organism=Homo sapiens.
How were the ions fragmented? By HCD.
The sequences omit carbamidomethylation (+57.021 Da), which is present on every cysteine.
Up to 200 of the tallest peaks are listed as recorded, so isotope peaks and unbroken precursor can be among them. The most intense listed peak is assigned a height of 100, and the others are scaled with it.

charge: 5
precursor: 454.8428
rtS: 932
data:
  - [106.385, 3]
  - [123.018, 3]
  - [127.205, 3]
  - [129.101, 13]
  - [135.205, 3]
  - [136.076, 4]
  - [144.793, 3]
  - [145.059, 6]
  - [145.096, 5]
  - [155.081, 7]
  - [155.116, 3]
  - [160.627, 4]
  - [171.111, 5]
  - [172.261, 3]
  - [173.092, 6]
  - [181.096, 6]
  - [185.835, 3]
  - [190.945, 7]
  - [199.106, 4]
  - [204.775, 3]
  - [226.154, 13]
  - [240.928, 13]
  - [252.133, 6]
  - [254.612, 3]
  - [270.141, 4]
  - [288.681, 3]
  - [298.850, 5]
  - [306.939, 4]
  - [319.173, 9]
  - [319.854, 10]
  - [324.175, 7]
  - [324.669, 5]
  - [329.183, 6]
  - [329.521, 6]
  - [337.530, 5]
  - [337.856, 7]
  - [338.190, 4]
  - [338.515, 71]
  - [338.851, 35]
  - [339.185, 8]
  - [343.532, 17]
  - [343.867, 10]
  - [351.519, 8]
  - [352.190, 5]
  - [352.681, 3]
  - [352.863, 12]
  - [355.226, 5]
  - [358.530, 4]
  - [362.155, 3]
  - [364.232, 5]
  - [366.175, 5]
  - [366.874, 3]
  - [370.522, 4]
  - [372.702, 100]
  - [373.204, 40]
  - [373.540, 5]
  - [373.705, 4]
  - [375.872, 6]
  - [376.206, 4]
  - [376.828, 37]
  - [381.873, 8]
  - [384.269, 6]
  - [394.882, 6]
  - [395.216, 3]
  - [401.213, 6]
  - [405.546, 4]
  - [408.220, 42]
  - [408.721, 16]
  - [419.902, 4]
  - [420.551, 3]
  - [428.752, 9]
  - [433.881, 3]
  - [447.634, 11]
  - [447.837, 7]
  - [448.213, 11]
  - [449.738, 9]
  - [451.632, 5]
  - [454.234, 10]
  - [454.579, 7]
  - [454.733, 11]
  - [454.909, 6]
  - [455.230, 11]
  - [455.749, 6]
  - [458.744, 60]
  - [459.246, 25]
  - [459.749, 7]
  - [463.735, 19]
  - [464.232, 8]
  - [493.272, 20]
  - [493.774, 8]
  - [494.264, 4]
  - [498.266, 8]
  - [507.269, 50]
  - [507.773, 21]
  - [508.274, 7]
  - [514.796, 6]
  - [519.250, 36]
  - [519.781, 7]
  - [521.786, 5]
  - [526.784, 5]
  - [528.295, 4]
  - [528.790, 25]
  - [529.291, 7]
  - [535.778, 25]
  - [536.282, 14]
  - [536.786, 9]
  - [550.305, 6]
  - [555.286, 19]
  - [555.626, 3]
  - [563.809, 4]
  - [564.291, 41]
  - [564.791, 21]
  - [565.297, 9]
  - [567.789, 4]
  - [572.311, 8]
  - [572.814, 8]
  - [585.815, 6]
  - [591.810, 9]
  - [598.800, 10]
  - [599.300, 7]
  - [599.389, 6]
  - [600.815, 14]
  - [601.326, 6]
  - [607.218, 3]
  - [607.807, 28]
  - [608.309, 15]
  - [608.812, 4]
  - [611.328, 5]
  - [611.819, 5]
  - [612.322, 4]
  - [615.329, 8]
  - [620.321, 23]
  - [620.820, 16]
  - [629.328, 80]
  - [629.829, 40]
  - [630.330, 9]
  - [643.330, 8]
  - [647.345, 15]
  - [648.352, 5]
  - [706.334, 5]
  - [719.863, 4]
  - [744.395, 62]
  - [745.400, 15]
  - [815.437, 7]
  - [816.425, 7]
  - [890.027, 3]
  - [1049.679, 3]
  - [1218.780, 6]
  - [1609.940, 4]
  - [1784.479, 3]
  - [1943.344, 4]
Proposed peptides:
  RKVSKQEEASGGPTAPKAESGR (confident, 98%)
Calculated mass: 2269.1775 Da
Share of listed intensity explained: 72%
Backbone bonds with an ion: 16 of 21
Source protein: Vasodilator-stimulated phosphoprotein (VASP, P50552)
Protein positions: 236-257
Organism: Homo sapiens
Measured neutral mass: 2269.178 Da
Order taken from the database: R1-V3, S4-K5, S20-R22
Peak labels:
372.702	y7++
629.328	b12++
338.515	y10+++
744.395	y7
458.744	y9++
507.269	y10++
408.220	y8++
564.291	y12++
373.204	y7++ 13C
629.829	b12++ 13C
519.250	y5
338.851	y10+++ 13C
607.807	y13++
535.778	y11++
459.246	y9++ 13C
528.790	b9++
620.321	b12-H2O++
564.791	y12++ 13C
507.773	y10++ 13C
493.272	b8++
555.286	y12-H2O++
620.820	b12-H2O++ 13C
408.721	y8++ 13C
608.309	y13++ 13C
745.400	y7 13C
647.345	y6
536.282	y11++ 13C
600.815	b11++
226.154	internal PK
352.863	b9+++
448.213	y4
598.800	y13-H2O++
319.173	y3
630.330	b12++ 13C2
536.786	y11++ 13C2
591.810	b11-H2O++
428.752	b7++
449.738	y9-H2O++
565.297	y12++ 13C2
572.311	b10++
572.814	b10++ 13C
643.330	y14++
339.185	y10+++ 13C2
381.873	b10+++
493.774	b8++ 13C
498.266	y10-H2O++
519.781	b9-H2O++
815.437	y8
508.274	y10++ 13C2
324.175	y6++
155.081	internal GP
529.291	b9++ 13C
599.300	y13-H2O++ 13C
459.749	y9++ 13C2
145.059	internal SG
181.096	internal PT-H2O
384.269	b3
329.183	b8+++
173.092	internal TA
599.389	b5
171.111	internal PT-CO
145.096	internal TA-CO
364.232	b6++
648.352	y6 13C
355.226	b6-H2O++
199.106	internal PT
373.705	y7++ 13C2
608.812	y13++ 13C2
719.863	b14-NH3++
405.546	y13+++